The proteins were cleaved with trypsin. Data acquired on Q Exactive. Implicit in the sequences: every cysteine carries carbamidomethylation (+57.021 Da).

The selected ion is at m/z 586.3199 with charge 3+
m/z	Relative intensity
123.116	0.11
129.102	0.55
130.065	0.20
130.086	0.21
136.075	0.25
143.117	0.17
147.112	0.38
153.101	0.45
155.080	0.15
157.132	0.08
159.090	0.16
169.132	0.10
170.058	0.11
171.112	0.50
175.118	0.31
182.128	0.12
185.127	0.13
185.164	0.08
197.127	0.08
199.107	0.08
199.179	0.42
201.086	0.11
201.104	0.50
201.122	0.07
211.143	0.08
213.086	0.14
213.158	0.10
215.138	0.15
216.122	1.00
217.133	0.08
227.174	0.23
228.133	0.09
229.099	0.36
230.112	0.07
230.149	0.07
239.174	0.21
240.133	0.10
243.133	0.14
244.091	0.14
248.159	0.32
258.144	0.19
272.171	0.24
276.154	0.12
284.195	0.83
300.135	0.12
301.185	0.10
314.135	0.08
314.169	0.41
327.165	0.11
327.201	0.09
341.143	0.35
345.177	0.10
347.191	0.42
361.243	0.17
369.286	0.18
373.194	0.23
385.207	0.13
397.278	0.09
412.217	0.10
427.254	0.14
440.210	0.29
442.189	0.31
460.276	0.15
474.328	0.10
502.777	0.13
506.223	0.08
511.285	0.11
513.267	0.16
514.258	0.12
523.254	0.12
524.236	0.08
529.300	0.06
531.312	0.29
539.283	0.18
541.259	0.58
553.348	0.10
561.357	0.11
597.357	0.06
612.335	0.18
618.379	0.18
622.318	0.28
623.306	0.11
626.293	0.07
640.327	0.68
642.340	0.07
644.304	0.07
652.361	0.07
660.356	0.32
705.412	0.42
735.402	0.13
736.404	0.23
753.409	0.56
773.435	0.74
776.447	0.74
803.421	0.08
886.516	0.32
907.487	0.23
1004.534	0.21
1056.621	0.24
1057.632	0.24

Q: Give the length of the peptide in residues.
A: 17 amino acid residues.

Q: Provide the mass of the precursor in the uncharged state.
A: 1755.938 Da, where the mass equals 3 times (m/z − 1.00728).

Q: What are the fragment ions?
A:
y(1)-H2O: 129.102
y(1)-NH3: 130.086
y(1): 147.112
a(2): 171.112
b(2): 199.107
y(2)-H2O: 230.149
int(GSL-H2O): 240.133
y(2): 248.159
int(GSL): 258.144
int(PMA): 300.135
b(3): 314.135
int(QVV): 327.201
int(PDQ): 341.143
int(SGSL): 345.177
y(3): 361.243
int(PDQV): 440.210
b(4): 442.189
y(4): 474.328
y(10)²⁺: 502.777
a(5): 513.267
b(5)-NH3: 524.236
int(PDQVV): 539.283
b(5): 541.259
y(5): 561.357
a(6): 612.335
y(6): 618.379
b(6)-H2O: 622.318
b(6)-NH3: 623.306
b(6): 640.327
int(PDQVVI): 652.361
y(7): 705.412
b(7)-H2O: 735.402
b(7): 753.409
y(8): 776.447
y(9): 907.487
y(10): 1004.534

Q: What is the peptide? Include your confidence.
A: TPDQVVIPMASGSLLTK
Confidence: 0.99
Further peaks fit a co-eluting peptide: IGLILEAIAEK, 2+, precursor 585.36. Ions: y(2) 276.154, b(3) 284.195, y(3) 347.191, b(4) 397.278, y(4) 460.276, y(5) 531.312, y(6) 660.356, y(7) 773.435, y(8) 886.516, y(10) 1056.621